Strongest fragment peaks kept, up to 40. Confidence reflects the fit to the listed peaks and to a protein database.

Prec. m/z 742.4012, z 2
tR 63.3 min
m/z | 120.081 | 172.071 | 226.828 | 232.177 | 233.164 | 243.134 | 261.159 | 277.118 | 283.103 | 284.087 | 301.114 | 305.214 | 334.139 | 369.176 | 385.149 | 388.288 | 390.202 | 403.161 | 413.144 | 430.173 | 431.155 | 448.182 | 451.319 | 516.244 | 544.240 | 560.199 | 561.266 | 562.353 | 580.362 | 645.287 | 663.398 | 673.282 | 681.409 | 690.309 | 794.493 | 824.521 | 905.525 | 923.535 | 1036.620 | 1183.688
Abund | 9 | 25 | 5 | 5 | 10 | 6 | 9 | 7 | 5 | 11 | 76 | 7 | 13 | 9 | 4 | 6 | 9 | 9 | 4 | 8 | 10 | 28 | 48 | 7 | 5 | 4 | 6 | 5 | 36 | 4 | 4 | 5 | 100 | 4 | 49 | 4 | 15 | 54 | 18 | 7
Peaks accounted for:
  681.409 y3
  301.114 b3
  923.535 y5
  794.493 y4
  451.319 y1
  580.362 y2
  448.182 b4
  172.071 b2
  1036.620 y6
  905.525 y5-H2O
  334.139 internal GEF
  284.087 b3-NH3
  431.155 b4-NH3
  233.164 internal FI-CO
  390.202 internal EFI
  120.081 immonium F
  261.159 internal FI
  430.173 b4-H2O
  305.214 tag ion
  1183.688 y7
  277.118 internal EF
  243.134 internal IE
  561.266 b5
  544.240 b5-NH3
  673.282 b6-NH3
  283.103 b3-H2O
  562.353 y2-H2O
  690.309 b6
  663.398 y3-H2O
Best hit: NGEFIEITEK(tmtpro)
Assignment confidence: high, 99%
Next best: -
Modifications: a TMTpro tag on K10
Elemental formula: C60[13C]7H107N13[15N]2O22
Matched intensity: 90%
Stretches of unproven order: N1-G2

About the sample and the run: Peptides were produced with trypsin as the protease. The instrument in this experiment was Orbitrap Fusion Lumos.